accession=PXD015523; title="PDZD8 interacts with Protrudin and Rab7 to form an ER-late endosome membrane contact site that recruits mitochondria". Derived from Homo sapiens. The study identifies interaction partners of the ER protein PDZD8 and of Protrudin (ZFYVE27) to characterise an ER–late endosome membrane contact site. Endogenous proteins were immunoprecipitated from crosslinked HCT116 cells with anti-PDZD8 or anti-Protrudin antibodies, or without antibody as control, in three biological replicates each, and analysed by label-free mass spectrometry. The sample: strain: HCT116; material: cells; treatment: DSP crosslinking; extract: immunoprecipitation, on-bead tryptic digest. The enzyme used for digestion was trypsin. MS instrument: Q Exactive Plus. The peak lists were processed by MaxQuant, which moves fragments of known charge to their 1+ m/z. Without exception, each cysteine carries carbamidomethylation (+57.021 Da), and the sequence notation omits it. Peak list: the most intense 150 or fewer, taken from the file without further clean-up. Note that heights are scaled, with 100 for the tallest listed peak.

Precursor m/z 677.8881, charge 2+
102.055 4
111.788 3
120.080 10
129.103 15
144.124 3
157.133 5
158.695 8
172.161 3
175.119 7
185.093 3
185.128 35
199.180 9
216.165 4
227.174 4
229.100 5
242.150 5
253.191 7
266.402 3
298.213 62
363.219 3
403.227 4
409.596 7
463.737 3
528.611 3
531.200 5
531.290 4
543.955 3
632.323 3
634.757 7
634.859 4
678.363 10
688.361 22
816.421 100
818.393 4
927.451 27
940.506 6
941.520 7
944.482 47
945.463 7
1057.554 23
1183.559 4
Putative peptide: LALLQGAGLDVER
Probability correct: 99%
Also possible: none in contention
Calculated mass: 1353.7616 Da | Mass error: +0.0 ppm | Matched intensity: 72% | Observed mass: 1353.762 Da
What each peak is: 102.06 is imm(E), 157.13 is a2, 175.12 is y1, 185.13 is b2, 199.18 is internal-LL-28, 227.17 is internal-LL, 242.15 is internal-LQ, 298.21 is b3, 403.23 is y3, 463.74 is y9-18^2, 688.36 is y6, 816.42 is y8, 927.45 is y9-17, 944.48 is y9, 1057.55 is y10